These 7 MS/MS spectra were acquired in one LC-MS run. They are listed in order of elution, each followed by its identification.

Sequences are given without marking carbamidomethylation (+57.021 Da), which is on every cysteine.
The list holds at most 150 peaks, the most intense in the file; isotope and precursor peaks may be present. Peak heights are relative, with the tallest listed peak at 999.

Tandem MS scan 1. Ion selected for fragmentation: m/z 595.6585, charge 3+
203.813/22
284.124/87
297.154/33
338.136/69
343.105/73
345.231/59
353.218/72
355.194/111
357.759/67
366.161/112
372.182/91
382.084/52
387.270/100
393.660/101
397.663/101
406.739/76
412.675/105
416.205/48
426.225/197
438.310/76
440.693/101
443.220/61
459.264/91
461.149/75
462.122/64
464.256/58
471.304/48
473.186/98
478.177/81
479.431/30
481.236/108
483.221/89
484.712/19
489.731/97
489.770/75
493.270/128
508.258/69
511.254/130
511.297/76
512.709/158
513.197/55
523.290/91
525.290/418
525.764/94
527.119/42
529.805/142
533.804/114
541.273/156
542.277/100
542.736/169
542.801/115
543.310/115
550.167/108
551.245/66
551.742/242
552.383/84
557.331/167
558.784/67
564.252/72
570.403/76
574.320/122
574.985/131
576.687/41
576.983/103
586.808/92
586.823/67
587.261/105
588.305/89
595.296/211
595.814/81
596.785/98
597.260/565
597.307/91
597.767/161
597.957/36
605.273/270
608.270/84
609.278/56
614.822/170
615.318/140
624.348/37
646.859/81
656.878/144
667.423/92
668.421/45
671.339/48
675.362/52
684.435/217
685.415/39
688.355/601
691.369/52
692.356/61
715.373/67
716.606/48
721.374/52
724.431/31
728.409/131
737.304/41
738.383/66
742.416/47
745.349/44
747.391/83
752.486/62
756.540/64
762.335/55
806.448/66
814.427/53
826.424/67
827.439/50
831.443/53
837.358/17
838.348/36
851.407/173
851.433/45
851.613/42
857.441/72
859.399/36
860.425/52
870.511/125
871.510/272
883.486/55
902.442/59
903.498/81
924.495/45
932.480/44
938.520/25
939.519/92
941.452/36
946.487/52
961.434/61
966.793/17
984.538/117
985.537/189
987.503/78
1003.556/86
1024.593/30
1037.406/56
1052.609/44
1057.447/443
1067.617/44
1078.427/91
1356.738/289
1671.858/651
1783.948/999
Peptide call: ISEVKLPEGVKPAM(+15.99)DR [0.90]
Precursor error: +1.9 ppm
Organism: Caulobacter vibrioides
Peak annotations: 541.27 y5-CH4SO, 542.28 y5-CH4SO iso1, 557.33 b5, 587.26 y5-H2O, 605.27 y5, 614.82 y11²⁺, 615.32 y11²⁺ iso1, 728.41 y13²⁺, 814.43 y7-H2O, 827.44 y15-H2O²⁺, 1052.61 b10, 1356.74 y12, 1671.86 y15

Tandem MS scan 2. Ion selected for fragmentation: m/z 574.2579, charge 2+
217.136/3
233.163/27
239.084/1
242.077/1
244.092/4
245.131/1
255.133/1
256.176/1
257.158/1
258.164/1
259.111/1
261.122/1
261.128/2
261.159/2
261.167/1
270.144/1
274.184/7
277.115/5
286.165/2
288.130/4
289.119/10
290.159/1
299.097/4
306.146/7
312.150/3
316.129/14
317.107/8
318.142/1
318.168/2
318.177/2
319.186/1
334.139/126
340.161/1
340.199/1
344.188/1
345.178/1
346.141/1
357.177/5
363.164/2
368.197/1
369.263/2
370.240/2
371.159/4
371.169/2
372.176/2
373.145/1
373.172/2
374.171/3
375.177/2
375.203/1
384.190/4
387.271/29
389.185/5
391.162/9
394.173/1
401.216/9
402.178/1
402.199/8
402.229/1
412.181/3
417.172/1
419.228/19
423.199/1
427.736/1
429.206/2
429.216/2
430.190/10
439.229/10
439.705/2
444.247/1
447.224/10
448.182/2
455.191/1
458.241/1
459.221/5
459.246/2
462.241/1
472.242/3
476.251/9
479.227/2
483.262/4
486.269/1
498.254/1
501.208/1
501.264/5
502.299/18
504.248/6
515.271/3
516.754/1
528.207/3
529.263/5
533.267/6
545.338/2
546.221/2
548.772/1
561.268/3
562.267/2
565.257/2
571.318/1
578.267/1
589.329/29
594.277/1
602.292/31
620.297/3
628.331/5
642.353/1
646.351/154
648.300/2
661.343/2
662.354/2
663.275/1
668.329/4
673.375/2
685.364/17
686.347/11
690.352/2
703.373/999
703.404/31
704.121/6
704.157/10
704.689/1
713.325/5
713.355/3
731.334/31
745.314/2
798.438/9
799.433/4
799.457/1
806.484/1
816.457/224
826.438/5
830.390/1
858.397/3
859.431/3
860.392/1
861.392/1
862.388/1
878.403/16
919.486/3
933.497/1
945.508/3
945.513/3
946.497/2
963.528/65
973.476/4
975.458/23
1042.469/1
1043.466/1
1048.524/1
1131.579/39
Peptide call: DGPFEYYTR [0.90]
Precursor error: +2.7 ppm
Organism: Caulobacter vibrioides
Peak annotations: 389.19 a4, 417.17 b4, 439.23 y3, 439.71 y6²⁺, 479.23 y7-H2O²⁺, 528.21 b5-H2O, 546.22 b5, 565.26 parent-H2O²⁺, 602.29 y4, 713.33 y5-H2O, 731.33 y5, 860.39 y6-H2O, 861.39 y6-NH3, 862.39 y6-NH3 iso1, 878.40 y6, 975.46 y7

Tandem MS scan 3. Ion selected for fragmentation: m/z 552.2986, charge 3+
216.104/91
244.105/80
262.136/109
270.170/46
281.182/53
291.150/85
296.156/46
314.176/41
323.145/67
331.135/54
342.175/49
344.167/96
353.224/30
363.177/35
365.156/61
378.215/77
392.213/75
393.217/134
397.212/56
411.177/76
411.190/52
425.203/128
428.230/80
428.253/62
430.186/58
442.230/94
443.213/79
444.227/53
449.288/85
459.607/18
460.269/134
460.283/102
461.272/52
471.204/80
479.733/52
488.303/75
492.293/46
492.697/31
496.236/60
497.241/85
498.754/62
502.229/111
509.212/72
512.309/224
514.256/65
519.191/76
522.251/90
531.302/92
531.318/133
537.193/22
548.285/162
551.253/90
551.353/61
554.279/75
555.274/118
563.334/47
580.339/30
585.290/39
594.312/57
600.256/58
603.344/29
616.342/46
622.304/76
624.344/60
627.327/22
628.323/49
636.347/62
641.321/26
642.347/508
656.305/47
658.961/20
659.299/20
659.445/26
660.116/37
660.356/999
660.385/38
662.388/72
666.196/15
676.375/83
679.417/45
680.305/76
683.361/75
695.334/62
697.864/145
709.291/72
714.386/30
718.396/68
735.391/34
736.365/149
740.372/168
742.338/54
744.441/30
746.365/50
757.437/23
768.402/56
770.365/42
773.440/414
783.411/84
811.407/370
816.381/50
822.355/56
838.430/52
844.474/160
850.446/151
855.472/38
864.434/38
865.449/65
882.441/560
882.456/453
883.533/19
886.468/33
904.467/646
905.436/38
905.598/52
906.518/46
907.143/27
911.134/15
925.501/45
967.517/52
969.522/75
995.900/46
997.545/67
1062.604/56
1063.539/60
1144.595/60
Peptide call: FLLHGDGAAIEAELAK [0.99]
Precursor error: +0.8 ppm
Organism: Caulobacter vibrioides
Peak annotations: 342.18 b6²⁺, 378.22 y7-H2O²⁺, 443.21 internal IEAE, 460.28 y4, 531.32 y5, 641.32 y13²⁺, 642.35 y6-H2O, 660.36 y6, 683.36 b6, 697.86 y14²⁺, 740.37 b7, 773.44 y7, 783.41 a8, 811.41 b8, 844.47 y8, 864.43 b9-H2O, 882.44 b9, 1144.60 y12

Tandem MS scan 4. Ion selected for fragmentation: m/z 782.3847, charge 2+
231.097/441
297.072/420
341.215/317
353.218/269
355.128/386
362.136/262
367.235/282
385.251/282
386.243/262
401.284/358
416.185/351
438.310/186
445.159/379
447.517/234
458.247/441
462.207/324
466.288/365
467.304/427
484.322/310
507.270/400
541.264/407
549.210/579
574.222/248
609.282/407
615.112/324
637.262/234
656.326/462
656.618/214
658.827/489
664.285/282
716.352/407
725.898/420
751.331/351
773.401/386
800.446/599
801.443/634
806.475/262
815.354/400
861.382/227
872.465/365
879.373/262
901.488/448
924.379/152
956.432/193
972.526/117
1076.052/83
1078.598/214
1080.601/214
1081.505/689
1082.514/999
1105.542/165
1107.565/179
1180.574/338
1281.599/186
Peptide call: TEMMVATPIMQGVR [0.90]
Precursor error: -4.5 ppm
Organism: Caulobacter vibrioides
Peak annotations: 231.10 b2, 362.14 b3, 658.83 y12-NH3²⁺, 800.45 y7, 861.38 b8, 901.49 y8, 972.53 y9

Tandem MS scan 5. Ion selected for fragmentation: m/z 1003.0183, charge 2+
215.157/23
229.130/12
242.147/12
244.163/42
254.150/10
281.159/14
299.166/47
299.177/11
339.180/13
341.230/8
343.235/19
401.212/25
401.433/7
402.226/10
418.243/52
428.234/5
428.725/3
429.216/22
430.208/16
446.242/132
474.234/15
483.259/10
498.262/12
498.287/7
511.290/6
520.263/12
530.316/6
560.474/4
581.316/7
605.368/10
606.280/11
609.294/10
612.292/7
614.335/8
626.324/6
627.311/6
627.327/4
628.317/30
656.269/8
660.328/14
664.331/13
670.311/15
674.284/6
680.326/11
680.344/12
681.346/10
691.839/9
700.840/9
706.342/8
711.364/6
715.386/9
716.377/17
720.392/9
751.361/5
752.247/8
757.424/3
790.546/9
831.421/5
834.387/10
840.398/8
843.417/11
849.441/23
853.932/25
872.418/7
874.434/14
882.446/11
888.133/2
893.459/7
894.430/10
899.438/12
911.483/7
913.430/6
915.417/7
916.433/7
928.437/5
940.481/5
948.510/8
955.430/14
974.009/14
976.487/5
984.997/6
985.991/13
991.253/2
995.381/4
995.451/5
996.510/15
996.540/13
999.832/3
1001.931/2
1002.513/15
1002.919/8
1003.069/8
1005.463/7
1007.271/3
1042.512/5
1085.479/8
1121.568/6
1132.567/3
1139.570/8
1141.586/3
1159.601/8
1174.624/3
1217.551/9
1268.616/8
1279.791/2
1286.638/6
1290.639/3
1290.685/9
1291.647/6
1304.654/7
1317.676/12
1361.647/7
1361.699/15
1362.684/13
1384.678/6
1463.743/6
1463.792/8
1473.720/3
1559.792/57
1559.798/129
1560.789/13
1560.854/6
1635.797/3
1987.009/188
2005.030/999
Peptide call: QLGFPTANVEVEDYVVPK [0.90]
Precursor error: +0.8 ppm
Organism: Caulobacter vibrioides
Peak annotations: 242.15 b2, 244.16 y2, 281.16 b3-H2O, 299.17 b3, 343.24 y3, 418.24 a4, 428.23 b4-H2O, 429.22 b4-NH3, 446.24 b4, 483.26 internal PTANV, 605.37 y5, 626.32 b6-H2O, 627.31 b6-NH3, 627.33 b6-H2O iso1, 715.39 b7, 720.39 y6, 831.42 y7-H2O, 849.44 y7, 853.93 y15²⁺, 882.45 y16²⁺, 948.51 y8, 1139.57 b11-NH3, 1159.60 y10-NH3, 1268.62 b12-NH3, 1290.64 y11, 1361.70 y12, 1559.80 y14, 1560.79 y14 iso1, 2005.03 parent

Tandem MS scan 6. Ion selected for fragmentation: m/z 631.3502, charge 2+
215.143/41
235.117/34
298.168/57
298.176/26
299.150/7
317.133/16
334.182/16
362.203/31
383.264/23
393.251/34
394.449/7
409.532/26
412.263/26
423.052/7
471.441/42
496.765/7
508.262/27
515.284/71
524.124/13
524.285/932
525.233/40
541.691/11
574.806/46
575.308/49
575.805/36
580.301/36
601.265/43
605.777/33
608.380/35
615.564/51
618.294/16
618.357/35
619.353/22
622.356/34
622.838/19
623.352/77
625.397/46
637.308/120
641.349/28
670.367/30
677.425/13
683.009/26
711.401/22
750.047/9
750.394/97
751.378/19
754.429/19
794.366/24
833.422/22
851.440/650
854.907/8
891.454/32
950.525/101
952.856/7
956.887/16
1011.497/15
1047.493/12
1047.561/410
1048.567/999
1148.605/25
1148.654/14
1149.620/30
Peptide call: ITPVTIEFWR [0.99]
Precursor error: -0.6 ppm
Organism: Caulobacter vibrioides
Peak annotations: 215.14 b2, 298.18 internal TPV, 393.25 b4-H2O, 508.26 y3, 515.28 y8-H2O²⁺, 524.29 y8²⁺, 574.81 y9²⁺, 575.31 y9²⁺ iso1, 575.81 y9²⁺ iso2, 622.36 parent-H2O²⁺, 622.84 parent-NH3²⁺, 625.40 b6, 637.31 y4, 750.39 y5, 754.43 b7, 833.42 y6-H2O, 851.44 y6, 950.53 y7, 1047.56 y8, 1148.61 y9

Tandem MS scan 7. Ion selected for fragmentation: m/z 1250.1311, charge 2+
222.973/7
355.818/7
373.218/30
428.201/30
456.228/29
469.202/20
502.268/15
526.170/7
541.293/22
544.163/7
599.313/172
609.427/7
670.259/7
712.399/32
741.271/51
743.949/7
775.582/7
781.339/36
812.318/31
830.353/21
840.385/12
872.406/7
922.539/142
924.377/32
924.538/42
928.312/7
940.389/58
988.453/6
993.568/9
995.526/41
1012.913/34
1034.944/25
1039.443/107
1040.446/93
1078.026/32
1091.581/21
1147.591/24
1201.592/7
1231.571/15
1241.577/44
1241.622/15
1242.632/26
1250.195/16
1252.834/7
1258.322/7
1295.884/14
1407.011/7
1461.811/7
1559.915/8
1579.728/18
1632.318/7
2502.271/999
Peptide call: GPEDNPMAQVPLDAAAPILPETPR [0.90]
Precursor error: +0.0 ppm
Organism: Caulobacter vibrioides
Peak annotations: 373.22 y3, 502.27 y4, 599.31 y5, 712.40 y6, 812.32 b8, 922.54 y8, 940.39 b9, 993.57 y9, 1039.44 b10, 1040.45 b10 iso1, 1231.57 b12-H2O, 1241.62 parent-NH3²⁺

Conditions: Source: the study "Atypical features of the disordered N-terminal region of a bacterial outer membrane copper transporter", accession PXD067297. The sample comes from Caulobacter vibrioides NA1000. The sample: strain: NA1000; medium: PYE. Digest: trypsin. The instrument used was timsTOF Pro.